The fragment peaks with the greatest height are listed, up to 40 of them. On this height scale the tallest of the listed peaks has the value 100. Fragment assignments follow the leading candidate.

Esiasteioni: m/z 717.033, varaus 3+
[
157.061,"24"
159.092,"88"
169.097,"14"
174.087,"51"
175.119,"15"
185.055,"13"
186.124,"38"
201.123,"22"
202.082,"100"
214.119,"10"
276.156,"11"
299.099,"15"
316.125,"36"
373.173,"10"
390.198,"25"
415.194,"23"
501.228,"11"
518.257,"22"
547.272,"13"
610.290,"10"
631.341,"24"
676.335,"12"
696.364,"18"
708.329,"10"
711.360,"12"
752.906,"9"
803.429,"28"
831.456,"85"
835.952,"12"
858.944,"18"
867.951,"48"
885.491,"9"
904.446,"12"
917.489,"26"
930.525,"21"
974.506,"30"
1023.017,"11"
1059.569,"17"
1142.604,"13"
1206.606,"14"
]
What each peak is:
y2 276.156
y3 390.198
y4 518.257
y5 631.341
y7 831.456
y8 930.525
y9 1059.569
y10 1206.606
y11++ 696.364
y12++ 752.906
y13++ 803.429
y14++ 867.951
y15++ 917.489
y16++ 974.506
b2 202.082
b3 316.125
b4 415.194
b10++ 610.290
y3-NH3 373.173
y4-NH3 501.228
y10-CH4SO 1142.604
y14-CH4SO++ 835.952
y14-H2O++ 858.944
y15-CH4SO++ 885.491
b2-NH3 185.055
b3-NH3 299.099
a2 174.087
precursor-NH3+++ 711.360
int NV-CO 186.124
int IS 201.123
int NV 214.119
Best candidate: NSNVETLK[Carbamidomethyl]M[Oxidation]EVISLQNEK
Est. probability: 0.90
Alternative assignments: nothing close
Modified residues: carbamidomethylation on K8 and oxidation on M9; Elemental formula: C89H153N25O34S; Calculated monoisotopic mass: 2148.0732 Da; Explained intensity: 80%; Bond coverage: 14 of 17; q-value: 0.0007; From protein: DNA repair protein RAD50 (RAD50, Q92878); Measured neutral mass: 2148.077 Da; Stretches of unproven order: N1-S2, I12-S13, E17-K18

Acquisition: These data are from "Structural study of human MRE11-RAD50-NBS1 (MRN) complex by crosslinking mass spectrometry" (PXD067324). This one is from Homo sapiens. The sample: material: purified recombinant MRN complex with ATM and DNA; strain: Expi293F (expression host); treatment: BS3 crosslinking with 80 bp dsDNA, ATP and ATM; extract: in-gel trypsin digest. Digestion: trypsin. Data acquired on Orbitrap Exploris 480. The software merged each recognised isotope cluster into one peak at charge 1.